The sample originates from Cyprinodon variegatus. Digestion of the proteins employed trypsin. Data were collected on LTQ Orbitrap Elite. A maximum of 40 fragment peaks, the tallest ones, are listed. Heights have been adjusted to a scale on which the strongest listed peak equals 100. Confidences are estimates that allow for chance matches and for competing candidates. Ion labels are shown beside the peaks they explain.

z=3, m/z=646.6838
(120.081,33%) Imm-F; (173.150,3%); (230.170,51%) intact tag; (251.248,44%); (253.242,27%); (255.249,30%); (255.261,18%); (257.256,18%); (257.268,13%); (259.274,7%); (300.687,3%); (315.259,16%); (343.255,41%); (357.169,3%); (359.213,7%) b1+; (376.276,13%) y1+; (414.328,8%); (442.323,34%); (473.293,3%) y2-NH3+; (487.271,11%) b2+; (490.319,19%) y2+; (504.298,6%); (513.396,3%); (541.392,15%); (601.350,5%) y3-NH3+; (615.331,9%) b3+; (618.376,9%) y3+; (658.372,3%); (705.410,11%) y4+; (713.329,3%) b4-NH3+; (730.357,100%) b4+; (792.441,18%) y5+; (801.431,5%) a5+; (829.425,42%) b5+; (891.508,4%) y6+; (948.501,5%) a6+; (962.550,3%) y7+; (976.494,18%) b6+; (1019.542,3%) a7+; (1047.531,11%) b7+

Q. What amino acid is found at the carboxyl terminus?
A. K (lysine).

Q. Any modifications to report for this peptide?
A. Yes, specifically a TMT 6/10/11-plex tag on the N-terminus and a TMT 6/10/11-plex tag on K13.

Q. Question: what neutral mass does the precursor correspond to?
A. By the relation M = (m/z − 1.00728) × 3, M is 1937.030 Da.

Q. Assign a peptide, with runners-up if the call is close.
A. [TMT6plex]-EQQDVFAVSSQNK[TMT6plex] (99%)